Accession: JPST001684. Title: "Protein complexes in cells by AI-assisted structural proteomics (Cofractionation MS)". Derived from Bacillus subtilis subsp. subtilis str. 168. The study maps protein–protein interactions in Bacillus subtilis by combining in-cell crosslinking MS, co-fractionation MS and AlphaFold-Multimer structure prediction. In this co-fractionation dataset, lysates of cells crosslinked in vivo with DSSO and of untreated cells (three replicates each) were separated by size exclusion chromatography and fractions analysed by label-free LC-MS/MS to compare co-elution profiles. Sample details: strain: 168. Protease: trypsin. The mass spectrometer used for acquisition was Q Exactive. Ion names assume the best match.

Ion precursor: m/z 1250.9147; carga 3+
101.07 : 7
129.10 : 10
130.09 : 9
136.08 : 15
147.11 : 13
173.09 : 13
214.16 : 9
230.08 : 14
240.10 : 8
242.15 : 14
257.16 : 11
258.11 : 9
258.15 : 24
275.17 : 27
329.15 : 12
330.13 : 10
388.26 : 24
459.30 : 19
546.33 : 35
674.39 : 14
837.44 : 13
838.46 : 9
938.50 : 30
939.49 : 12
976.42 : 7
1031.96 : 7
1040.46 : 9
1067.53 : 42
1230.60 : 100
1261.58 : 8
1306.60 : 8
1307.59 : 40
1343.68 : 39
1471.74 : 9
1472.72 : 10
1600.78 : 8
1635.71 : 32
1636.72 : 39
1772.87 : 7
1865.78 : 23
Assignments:
m/z 147.11: y1
m/z 275.17: y2
m/z 388.26: y3
m/z 459.30: y4
m/z 546.33: y5
m/z 674.39: y6
m/z 837.44: y7
m/z 938.50: y8
m/z 1067.53: y9
m/z 1230.60: y10
m/z 1343.68: y11
m/z 1471.74: y12
m/z 1600.78: y13
m/z 1772.87: y15
m/z 230.08: b2
m/z 1306.60: b12
m/z 1635.71: b15
m/z 1865.78: b17
m/z 1040.46: b19++
m/z 129.10: y1-H2O
m/z 130.09: y1-NH3
m/z 257.16: y2-H2O
m/z 258.15: y2-NH3
m/z 1031.96: b19-NH3++
m/z 173.09: internal-TA
m/z 214.16: internal-QL-CO
m/z 242.15: internal-QL
m/z 329.15: internal-AEQ
m/z 330.13: internal-DDV
m/z 101.07: immonium Q
m/z 136.08: immonium Y
m/z 1636.72: b15 M+1
Plausible peptides: {"NDPYALHVN[Ammonia-loss]GEIDDVDDITAEQLYETYQSAIQK": "60%"}
Precursor neutral mass: 3749.722 Da